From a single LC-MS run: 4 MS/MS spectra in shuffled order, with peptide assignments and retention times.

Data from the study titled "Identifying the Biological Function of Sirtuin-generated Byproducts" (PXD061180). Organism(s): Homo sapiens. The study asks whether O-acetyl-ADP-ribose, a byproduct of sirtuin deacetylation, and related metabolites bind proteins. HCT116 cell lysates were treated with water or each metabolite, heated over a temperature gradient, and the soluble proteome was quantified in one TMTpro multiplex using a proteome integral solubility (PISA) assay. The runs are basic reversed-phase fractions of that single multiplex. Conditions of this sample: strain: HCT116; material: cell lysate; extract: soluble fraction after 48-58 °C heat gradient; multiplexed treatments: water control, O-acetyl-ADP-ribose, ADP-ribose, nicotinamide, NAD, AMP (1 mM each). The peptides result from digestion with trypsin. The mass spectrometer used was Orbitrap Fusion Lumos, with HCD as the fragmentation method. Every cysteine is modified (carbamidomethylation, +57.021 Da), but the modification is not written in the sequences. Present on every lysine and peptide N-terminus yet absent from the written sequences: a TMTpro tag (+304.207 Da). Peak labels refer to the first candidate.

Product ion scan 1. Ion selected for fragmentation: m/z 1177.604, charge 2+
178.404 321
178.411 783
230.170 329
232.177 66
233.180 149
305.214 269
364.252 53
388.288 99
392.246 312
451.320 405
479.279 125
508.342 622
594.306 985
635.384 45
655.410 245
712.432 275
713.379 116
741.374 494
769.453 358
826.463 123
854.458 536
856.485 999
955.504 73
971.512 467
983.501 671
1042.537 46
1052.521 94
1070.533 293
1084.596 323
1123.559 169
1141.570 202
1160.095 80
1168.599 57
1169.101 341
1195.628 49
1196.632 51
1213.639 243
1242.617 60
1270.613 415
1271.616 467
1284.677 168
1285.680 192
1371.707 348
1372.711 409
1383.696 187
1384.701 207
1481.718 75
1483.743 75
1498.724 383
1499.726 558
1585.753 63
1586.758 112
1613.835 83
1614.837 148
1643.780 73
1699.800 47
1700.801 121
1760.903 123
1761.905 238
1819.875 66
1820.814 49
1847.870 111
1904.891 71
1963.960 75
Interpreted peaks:
y(1): 451.320
y(2): 508.342
y(3): 655.410
y(4): 712.432
y(5): 769.453
y(6): 856.485
y(7): 971.512
y(8): 1084.596
y(9): 1213.639
y(10): 1284.677
y(11): 1371.707
y(13): 1613.835
y(14): 1760.903
b(1): 392.246
b(2): 479.279
b(3): 594.306
b(4): 741.374
b(5): 854.458
b(6): 983.501
b(7): 1070.533
b(8): 1141.570
b(9): 1270.613
b(10): 1383.696
b(11): 1498.724
b(12): 1585.753
b(14): 1699.800
y(9)-H2O: 1195.628
b(7)-H2O: 1052.521
b(8)-H2O: 1123.559
a(1): 364.252
a(4): 713.379
a(5): 826.463
a(6): 955.504
a(7): 1042.537
a(9): 1242.617
precursor-H2O^2+: 1168.599
precursor-NH3^2+: 1169.101
whole tag: 305.214
y(9)-H2O 13C: 1196.632
b(9) 13C: 1271.616
y(10) 13C: 1285.680
y(11) 13C: 1372.711
b(10) 13C: 1384.701
b(11) 13C: 1499.726
b(12) 13C: 1586.758
y(13) 13C: 1614.837
y(14) 13C: 1761.905
Ranking: {"SSDFLESAELDSGGFGK": "99%"}
Eluted at 68.7 min

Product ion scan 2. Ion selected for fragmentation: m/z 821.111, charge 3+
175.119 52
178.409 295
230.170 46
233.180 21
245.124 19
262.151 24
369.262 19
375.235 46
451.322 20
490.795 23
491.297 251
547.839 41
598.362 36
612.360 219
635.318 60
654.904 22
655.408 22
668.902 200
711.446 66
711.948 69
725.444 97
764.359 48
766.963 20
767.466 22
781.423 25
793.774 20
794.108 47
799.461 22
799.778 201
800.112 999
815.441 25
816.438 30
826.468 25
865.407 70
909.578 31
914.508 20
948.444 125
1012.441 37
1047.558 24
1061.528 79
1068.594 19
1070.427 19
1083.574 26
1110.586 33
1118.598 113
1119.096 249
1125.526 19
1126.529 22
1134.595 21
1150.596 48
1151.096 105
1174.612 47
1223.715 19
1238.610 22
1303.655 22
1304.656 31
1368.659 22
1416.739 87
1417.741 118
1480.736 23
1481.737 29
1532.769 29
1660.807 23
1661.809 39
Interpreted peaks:
y(1): 175.119
y(2): 262.151
y(3): 375.235
y(5): 635.318
y(6): 764.359
y(7): 865.407
y(8): 1012.441
y(9): 1125.526
y(10): 1238.610
y(12): 1480.736
b(1)^2+: 369.262
b(3)^2+: 491.297
b(4)^2+: 547.839
b(5): 1223.715
b(5)^2+: 612.360
b(6)^2+: 668.902
b(7)^2+: 725.444
y(2)-NH3: 245.124
y(8)-CH4SO: 948.444
y(9)-CH4SO: 1061.528
y(10)-CH4SO: 1174.612
y(11)-CH4SO: 1303.655
y(12)-CH4SO: 1416.739
y(14)-CH4SO: 1660.807
precursor-CH4SO^3+: 799.778
precursor-NH3^3+: 815.441
y(9) 13C: 1126.529
y(11)-CH4SO 13C: 1304.656
y(12)-CH4SO 13C: 1417.741
y(12) 13C: 1481.737
y(14)-CH4SO 13C: 1661.809
Ranking: {"KEDLELIM[Oxidation]TEMEISR": "99%"}
Eluted at 68.9 min

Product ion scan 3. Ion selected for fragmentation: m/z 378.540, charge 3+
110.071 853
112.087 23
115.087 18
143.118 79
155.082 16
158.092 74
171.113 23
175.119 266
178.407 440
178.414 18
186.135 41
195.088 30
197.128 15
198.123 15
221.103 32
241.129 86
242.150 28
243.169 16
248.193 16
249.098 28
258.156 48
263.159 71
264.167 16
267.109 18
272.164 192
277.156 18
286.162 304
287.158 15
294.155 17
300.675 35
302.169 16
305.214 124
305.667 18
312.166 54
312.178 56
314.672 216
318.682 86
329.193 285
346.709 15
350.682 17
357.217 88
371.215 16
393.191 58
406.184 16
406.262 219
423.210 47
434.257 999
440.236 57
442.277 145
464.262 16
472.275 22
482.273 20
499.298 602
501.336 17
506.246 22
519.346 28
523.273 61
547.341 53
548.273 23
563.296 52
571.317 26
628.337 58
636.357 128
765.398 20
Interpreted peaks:
y(1): 175.119
y(3): 393.191
y(5): 563.296
y(6)^2+: 350.682
b(1): 434.257
b(2): 571.317
b(2)^2+: 286.162
b(3): 628.337
b(3)^2+: 314.672
b(4)^2+: 371.215
y(1)-NH3: 158.092
y(2)-CH4SO: 258.156
y(3)-CH4SO: 329.193
y(4)-CH4SO: 442.277
y(5)-CH4SO: 499.298
y(6)-CH4SO: 636.357
y(6)-CH4SO^2+: 318.682
b(2)-H2O^2+: 277.156
b(3)-H2O^2+: 305.667
a(1): 406.262
int. GI-CO: 143.118
int. GI: 171.113
int. HG: 195.088
int. GIA: 242.150
immonium H: 110.071
immonium R-NH3: 112.087
whole tag: 305.214
Ranking: {"EHGIAM[Oxidation]R": "95%"}
Eluted at 8.3 min

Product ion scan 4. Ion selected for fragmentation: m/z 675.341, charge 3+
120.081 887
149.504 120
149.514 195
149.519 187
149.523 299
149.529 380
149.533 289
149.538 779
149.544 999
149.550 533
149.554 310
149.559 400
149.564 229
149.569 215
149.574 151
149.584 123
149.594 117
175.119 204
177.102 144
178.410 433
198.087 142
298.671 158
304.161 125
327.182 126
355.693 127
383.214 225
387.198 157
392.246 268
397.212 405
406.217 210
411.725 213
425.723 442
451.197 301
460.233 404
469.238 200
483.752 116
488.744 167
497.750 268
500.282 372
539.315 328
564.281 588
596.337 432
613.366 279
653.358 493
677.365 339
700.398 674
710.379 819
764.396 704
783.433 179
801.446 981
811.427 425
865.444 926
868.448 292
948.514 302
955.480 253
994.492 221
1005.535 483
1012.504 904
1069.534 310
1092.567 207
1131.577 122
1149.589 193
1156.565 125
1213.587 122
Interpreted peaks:
y(1): 175.119
y(2): 304.161
y(3): 451.197
y(4): 564.281
y(5): 677.365
y(6): 764.396
y(7): 865.444
y(9): 1069.534
y(10): 1156.565
y(11): 1213.587
b(1): 392.246
b(2): 539.315
b(3): 596.337
b(4): 653.358
b(5): 710.379
b(6): 811.427
b(7): 868.448
b(8): 955.480
b(9): 1012.504
y(3)-CH4SO: 387.198
y(4)-CH4SO: 500.282
y(5)-CH4SO: 613.366
y(6)-CH4SO: 700.398
y(7)-CH4SO: 801.446
y(8)-CH4SO: 948.514
y(8)-H2O^2+: 497.750
y(9)-CH4SO: 1005.535
y(10)-CH4SO: 1092.567
y(11)-CH4SO: 1149.589
b(9)-H2O: 994.492
a(6): 783.433
immonium F: 120.081
Ranking: {"SFGGGTGSGFTSLLM[Oxidation]ER": "99%"}
Eluted at 65.8 min